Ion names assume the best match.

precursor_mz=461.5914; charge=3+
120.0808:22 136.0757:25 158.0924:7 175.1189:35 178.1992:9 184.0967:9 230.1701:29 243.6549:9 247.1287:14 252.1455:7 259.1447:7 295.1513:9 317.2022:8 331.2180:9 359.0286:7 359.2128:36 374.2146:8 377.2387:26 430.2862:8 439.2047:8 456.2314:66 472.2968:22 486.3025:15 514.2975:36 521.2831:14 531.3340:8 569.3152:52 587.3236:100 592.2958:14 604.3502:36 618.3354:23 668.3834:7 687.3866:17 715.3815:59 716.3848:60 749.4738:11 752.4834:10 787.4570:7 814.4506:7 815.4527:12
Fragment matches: 175.1189 -> y1+ +R, 456.2314 -> y4+ +GSH, 569.3152 -> y5+ +I, 668.3834 -> y6+ +V, 359.2128 -> b1+ +[TMT6plex]-E, 472.2968 -> b2+ +I, 587.3236 -> b3+ +D, 715.3815 -> b4+ +Q, 814.4506 -> b5+ +V, 158.0924 -> y1-NH3+, 295.1513 -> y2-NH3+, 439.2047 -> y4-NH3+, 331.2180 -> a1+, 687.3866 -> a4+, 230.1701 -> intact tag
Hits:
1) [TMT6plex]-EIDQVIGSHR [very strong, 99%]
Chemical formula: C56[13C]4H100N17[15N]O19
Error: +0.5 ppm
Bond coverage: 7 of 9

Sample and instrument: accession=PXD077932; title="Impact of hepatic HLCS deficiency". Species sampled: Mus musculus. Sample conditions: run type: fraction series; material: liver; genotype: Hlcs floxed; time: 24 h fasted; tmt mix: eGFP-injected control and iCre-injected Hlcs liver knockout; fraction: 16. Peptides were produced with trypsin as the protease. MS instrument: Orbitrap Fusion Lumos | fragmentation: HCD.